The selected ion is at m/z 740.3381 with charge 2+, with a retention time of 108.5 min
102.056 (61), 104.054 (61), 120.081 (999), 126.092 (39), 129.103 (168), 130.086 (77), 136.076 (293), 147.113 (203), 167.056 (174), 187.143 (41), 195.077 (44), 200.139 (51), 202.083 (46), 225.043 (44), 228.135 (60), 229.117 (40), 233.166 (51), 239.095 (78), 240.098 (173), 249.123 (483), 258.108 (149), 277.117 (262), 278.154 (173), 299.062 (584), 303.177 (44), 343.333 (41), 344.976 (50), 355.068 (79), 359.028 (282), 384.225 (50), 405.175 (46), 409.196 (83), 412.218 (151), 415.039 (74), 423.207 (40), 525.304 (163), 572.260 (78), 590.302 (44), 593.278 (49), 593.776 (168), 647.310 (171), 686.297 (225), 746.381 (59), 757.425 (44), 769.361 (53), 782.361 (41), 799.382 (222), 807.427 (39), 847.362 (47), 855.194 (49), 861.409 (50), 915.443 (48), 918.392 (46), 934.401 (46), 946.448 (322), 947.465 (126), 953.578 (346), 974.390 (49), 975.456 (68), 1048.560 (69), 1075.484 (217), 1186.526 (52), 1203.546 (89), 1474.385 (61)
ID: FEQEFLNYMMK, high, 99%
Monoisotopic mass: 1478.6574 Da
Backbone bonds with an ion: 9 of 10
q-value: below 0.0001
From protein: Lymphocyte antigen 75 (Ly75, Q60767)
Position in protein: 536-546
Species: Mus musculus
Order not fixed by the main ion series: F1-E2
Interpreted peaks: immonium E at 102.056, immonium M at 104.054, immonium F at 120.081, y1-H2O at 129.103, y1-NH3 at 130.086, immonium Y at 136.076, y1 at 147.113, int(LN-CO) at 200.139, int(LN) at 228.135, int(EQ-H2O) at 240.098, a2 at 249.123, int(EQ) at 258.108, b2 at 277.117, y2 at 278.154, b3 at 405.175, y3 at 409.196, y4 at 572.260, y9-H2O^2 at 593.278, y5 at 686.297, y6-NH3 at 782.361, y6 at 799.382, y7 at 946.448, y8 at 1075.484, y9-NH3 at 1186.526, y9 at 1203.546

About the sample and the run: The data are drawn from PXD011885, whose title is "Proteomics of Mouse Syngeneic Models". This sample is of Mus musculus origin. The sample: strain: MC38; tumor type: colorectal cancer; extract: membrane-enriched fraction. The sample was digested using trypsin. The measurements used Q Exactive as the mass spectrometer and HCD for fragmentation.